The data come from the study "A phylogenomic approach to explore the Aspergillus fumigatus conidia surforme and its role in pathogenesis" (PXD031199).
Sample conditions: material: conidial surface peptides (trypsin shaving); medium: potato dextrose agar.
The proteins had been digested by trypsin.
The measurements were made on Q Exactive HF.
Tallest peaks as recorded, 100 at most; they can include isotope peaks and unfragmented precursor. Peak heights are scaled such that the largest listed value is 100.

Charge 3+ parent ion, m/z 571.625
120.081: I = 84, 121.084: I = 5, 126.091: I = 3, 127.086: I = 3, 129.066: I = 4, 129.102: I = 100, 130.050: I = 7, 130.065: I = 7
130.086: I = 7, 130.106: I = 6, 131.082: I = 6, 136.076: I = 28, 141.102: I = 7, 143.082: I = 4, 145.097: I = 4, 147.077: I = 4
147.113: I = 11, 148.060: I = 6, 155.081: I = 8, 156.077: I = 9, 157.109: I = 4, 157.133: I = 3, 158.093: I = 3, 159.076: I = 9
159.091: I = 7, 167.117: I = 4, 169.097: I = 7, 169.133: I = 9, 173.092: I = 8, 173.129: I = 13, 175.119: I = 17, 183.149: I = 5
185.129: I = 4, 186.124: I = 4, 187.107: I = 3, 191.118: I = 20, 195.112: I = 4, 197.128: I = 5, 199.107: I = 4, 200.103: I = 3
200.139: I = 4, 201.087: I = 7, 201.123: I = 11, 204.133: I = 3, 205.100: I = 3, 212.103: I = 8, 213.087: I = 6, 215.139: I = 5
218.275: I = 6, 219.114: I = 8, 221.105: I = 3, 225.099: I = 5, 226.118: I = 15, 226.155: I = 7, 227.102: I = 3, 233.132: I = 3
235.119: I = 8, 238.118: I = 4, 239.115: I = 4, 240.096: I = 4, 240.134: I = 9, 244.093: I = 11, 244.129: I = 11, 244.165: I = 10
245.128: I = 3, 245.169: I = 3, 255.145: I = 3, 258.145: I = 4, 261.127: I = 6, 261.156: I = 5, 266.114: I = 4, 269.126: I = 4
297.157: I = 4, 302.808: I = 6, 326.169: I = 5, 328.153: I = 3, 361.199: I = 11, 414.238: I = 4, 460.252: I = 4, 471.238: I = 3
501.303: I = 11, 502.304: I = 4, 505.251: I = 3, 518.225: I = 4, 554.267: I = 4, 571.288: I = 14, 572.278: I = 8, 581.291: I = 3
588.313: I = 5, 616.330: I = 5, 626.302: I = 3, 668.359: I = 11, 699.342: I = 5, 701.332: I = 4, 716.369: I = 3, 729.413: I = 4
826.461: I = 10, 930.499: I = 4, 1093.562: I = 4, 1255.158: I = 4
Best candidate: FASADKYTLQQAQNK
Match confidence: 98%
Mods: none
Molecular formula: C75H117N21O25
Cleavages seen: 9 of 14
Measured neutral mass: 1711.853 Da
Residues the ladder does not order: F1-A2, S3-K6, T8-L9
Assigned peaks: 120.081 -> imm F, 121.084 -> imm F 13C, 129.102 -> y1-H2O, 130.086 -> y1-NH3, 131.082 -> y2 2+, 136.076 -> imm Y, 147.113 -> y1, 191.118 -> a2, 195.112 -> y3 2+, 219.114 -> b2, 244.129 -> y2-NH3, 261.156 -> y2, 460.252 -> y4, 588.313 -> y5, 699.342 -> y6-NH3, 716.369 -> y6, 930.499 -> y8, 1093.562 -> y9